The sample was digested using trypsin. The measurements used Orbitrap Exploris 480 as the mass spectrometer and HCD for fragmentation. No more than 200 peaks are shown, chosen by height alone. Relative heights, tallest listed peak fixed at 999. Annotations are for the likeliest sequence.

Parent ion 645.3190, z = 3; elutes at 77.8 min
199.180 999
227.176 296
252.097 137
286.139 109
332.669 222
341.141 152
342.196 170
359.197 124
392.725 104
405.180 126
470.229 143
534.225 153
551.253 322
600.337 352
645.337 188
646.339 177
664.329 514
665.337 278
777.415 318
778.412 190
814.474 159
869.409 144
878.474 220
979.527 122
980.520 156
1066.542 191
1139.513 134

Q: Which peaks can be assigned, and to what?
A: 551.253 -> y_4, 664.329 -> y_5, 332.669 -> y_5++, 777.415 -> y_6, 878.474 -> y_7, 979.527 -> y_8, 1066.542 -> y_9, 227.176 -> b_2, 342.196 -> b_3, 405.180 -> y_3-H2O, 534.225 -> y_4-NH3, 600.337 -> y_5-CH4SO, 1139.513 -> b_11-H2O, 199.180 -> a_2, 286.139 -> internal-LDG, 665.337 -> y_5 13C, 778.412 -> y_6 13C

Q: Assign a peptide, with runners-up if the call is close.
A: LLDGPDQESTTLLQEM(+15.99)K (99%)

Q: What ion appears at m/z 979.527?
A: What appears at m/z 979.527 is y_8, namely the last 8 residues (TTLLQEMK), charge 1+.

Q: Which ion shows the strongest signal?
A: m/z 199.180 is due to a_2, that is, the first 2 residues (LL), charge 1+, minus CO.